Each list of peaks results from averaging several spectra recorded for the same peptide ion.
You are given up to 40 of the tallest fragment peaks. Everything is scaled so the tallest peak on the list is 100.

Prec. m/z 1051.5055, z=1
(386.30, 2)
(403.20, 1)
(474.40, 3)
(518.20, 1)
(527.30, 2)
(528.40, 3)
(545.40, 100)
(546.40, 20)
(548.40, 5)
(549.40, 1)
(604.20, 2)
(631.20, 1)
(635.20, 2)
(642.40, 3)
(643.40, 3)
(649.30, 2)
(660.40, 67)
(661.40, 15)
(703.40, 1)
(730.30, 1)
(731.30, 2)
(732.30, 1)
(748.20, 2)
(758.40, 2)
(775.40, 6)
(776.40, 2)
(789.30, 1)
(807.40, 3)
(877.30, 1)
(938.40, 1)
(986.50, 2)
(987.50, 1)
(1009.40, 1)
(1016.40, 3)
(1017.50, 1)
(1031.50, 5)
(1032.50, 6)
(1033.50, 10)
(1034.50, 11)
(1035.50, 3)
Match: IYDDAAVER
Assignment confidence: 0.99
Matched intensity: 78% | Bond coverage: 5 of 8
Marked peaks: y4 (474.40) | y5 (545.40) | y5 isotope (546.40) | b6 (649.30) | y6 (660.40) | y6 isotope (661.40) | y7 (775.40) | y7 isotope (776.40) | precursor-H2O (1033.50) | precursor-NH3 (1034.50)

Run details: Origin (species): Escherichia coli. Dissociation method: CID. Low-resolution MS/MS; allow 0.5 m/z on fragment masses.